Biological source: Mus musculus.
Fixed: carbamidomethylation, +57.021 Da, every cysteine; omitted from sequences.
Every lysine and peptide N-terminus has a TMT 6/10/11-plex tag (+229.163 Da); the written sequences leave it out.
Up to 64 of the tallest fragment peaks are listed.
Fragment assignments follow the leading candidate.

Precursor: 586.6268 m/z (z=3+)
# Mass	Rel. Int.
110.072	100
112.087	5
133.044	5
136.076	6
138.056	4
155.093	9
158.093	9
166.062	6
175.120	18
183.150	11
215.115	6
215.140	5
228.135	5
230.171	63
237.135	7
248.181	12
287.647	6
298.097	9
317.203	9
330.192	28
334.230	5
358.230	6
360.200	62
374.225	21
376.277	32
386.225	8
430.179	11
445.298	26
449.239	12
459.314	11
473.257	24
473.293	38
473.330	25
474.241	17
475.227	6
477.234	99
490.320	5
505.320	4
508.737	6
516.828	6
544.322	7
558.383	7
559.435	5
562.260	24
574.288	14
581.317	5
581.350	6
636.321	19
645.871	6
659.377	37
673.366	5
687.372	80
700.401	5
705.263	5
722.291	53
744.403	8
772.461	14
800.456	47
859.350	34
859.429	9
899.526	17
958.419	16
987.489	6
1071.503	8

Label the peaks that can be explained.
175.120 is y1, 360.200 is y4, 475.227 is y5, 562.260 is y6, 722.291 is y7, 859.350 is y8, 430.179 is y8++, 958.419 is y9, 1071.503 is y10, 317.203 is b1, 477.234 is b2, 574.288 is b3, 687.372 is b4, 800.456 is b5, 899.526 is b6, 158.093 is y1-NH3, 215.115 is y2-NH3, 705.263 is y7-NH3, 449.239 is a2, 659.377 is a4, 772.461 is a5, 237.135 is VH internal, 298.097 is HC internal, 110.072 is H immonium, 112.087 is R-NH3 immonium, 133.044 is C(cam) immonium, 230.171 is whole tag

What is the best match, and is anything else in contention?
SCPIIVHCSDGAGR
Confidence in the match: 99%

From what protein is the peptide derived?
Receptor-type tyrosine-protein phosphatase-like N (Ptprn, Q60673), residues 902 to 915; number of other genes with the same peptide: 1.

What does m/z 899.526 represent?
The ion at m/z 899.526 is b6, corresponding to the first 6 residues (SCPIIV), charge 1+.